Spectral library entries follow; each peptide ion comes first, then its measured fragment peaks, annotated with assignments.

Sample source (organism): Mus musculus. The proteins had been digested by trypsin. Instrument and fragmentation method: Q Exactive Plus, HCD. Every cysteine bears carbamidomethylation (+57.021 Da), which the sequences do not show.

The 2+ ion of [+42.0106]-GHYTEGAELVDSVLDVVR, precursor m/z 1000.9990
175.119/24 y_1
178.061/16
191.093/34
209.103/11 a_2
213.087/4
219.087/56 b_2-H2O
237.098/100 b_2
243.133/4 internal-EL
256.093/9
273.134/10 internal-HY-CO
274.187/8 y_2
301.129/21 internal-HY
327.165/4
340.142/4
355.160/9
373.255/32 y_3
382.151/25 b_3-H2O
400.162/34 b_3
465.187/8
483.197/18 b_4-H2O
488.283/10 y_4
501.211/13 b_4
517.309/8
594.232/8
601.366/12 y_5
612.241/19 b_5-H2O
615.344/32
630.251/15 b_5
669.260/9 b_6-H2O
687.273/10 b_6
740.296/11 b_7-H2O
758.311/4 b_7
787.467/55 y_7
844.416/8
869.343/12 b_8-H2O
887.358/18 b_8
902.496/36 y_8
915.450/19
951.483/12 y_17++
962.480/4
968.435/9
982.431/8 b_9-H2O
982.995/8
983.476/4
991.991/9 precursor-H2O++
1102.554/15
1114.644/31 y_10
1115.662/14
1142.575/9
1215.634/14
1243.685/33 y_11
1255.657/8
1314.729/21 y_12
1352.675/12
1371.749/65 y_13
1427.721/55
1482.780/7 y_14-H2O
1483.755/4 y_14-NH3
1498.755/13
1500.784/36 y_14
1583.813/4
1601.840/74 y_15
1629.788/9
1764.902/53 y_16
Reliability: high

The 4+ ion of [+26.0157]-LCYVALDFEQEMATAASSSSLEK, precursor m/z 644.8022
185.129/3 internal-AL
209.128/9
212.103/3
229.118/15 internal-LD
235.107/17 internal-DF-CO
240.098/22 internal-EQ-H2O
241.081/4
249.123/7 internal-FE-CO
258.109/27 internal-EQ
258.145/8 y_2-H2O
259.109/11 internal-FE-H2O
263.103/8 internal-DF
272.142/20 a_2
276.132/29
276.155/5 y_2
277.117/7 internal-FE
286.121/8
288.202/3
300.136/62 b_2
362.182/25
369.141/11 internal-EQE-H2O
372.122/8
372.192/21
387.150/4 internal-EQE
387.272/3
389.149/3 internal-QEM
389.236/8 y_3
392.145/4 internal-DFE
463.201/81 b_3
468.194/3
474.305/23
476.267/12 y_4
500.181/7
526.199/4
534.280/17
562.270/100 b_4
564.266/6
587.388/20
633.307/95 b_5
649.246/10
650.337/32 y_6
686.453/11
697.820/3
737.368/72 y_7
746.389/20 b_6
772.903/13
790.393/9 y_8-H2O
808.406/56 y_8
815.496/12
829.445/34
842.372/9
861.418/45 b_7
879.441/32 y_9
884.963/8
955.447/7
962.481/7 y_10-H2O
978.560/4
980.486/21 y_10
1033.512/8 y_11-H2O
1051.524/17 y_11
1182.568/6 y_12
1247.555/3
1311.612/4 y_13
1394.629/3 b_11
Reliability: high